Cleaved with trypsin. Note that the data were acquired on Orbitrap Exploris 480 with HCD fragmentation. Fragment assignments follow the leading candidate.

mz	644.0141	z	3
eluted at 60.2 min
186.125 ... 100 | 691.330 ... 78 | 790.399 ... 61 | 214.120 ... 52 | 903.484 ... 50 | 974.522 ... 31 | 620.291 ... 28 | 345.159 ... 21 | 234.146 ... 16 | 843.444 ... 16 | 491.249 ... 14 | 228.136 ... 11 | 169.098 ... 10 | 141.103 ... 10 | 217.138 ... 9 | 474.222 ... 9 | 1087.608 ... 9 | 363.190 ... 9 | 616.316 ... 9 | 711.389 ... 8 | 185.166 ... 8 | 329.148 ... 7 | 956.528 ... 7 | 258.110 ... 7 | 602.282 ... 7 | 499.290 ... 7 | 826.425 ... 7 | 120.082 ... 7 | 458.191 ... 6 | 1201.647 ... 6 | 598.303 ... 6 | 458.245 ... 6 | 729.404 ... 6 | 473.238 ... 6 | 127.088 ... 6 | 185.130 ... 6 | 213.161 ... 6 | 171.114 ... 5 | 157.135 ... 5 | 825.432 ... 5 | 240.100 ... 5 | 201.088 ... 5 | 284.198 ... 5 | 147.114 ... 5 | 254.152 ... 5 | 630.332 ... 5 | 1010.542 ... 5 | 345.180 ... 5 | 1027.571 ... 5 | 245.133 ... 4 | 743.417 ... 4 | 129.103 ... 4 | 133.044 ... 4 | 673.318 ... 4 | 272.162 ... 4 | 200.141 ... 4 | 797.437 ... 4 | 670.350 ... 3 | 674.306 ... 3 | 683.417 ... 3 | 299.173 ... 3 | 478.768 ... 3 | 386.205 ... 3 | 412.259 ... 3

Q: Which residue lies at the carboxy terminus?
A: It is lysine (K).

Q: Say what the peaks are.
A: {"y1 +K": 147.11, "y2 +S": 234.15, "y3 +E": 363.19, "y4 +Q": 491.25, "y5 +E": 620.29, "y6 +A": 691.33, "y7 +V": 790.40, "y8 +L": 903.48, "y9 +A": 974.52, "y10 +L": 1087.61, "y11 +N": 1201.65, "b2 +NV": 214.12, "b3 +M": 345.16, "b4 +L": 458.25, "b6 +GT": 616.32, "b7 +L": 729.40, "b8 +N": 843.44, "b9 +L": 956.53, "b10 +A": 1027.57, "y1-H2O": 129.10, "y3-H2O": 345.18, "y4-H2O": 473.24, "y4-NH3": 474.22, "y5-H2O": 602.28, "y6-H2O": 673.32, "y6-NH3": 674.31, "b6-H2O": 598.30, "b7-H2O": 711.39, "b8-H2O": 825.43, "b8-NH3": 826.43, "b10-NH3": 1010.54, "a2": 186.13, "int LA-CO": 157.14, "int LG": 171.11, "int LA": 185.13, "int LV-CO": 185.17, "int LN-CO": 200.14, "int AE": 201.09, "int LV": 213.16, "int ML-CO": 217.14, "int LN": 228.14, "int EQ-H2O": 240.10, "int ML": 245.13, "int LGT-H2O": 254.15, "int EQ": 258.11, "int LGT": 272.16, "int ALV": 284.20, "int NLA": 299.17, "int AEQ": 329.15, "int GTLN": 386.21, "int LNLA": 412.26, "int AEQE": 458.19}

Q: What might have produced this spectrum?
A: NVMLGTLNLALVAEQESK (0.99)

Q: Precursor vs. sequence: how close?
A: The theoretical value, m/z 644.0153, yields a relative error of -1.9 ppm.

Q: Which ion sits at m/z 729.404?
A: For m/z 729.404, the assignment is b7: the first 7 residues (NVMLGTL), charge 1+.

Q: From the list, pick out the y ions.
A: y1, y2, y3, y4, y5, y6, y7, y8, y9, y10 and y11.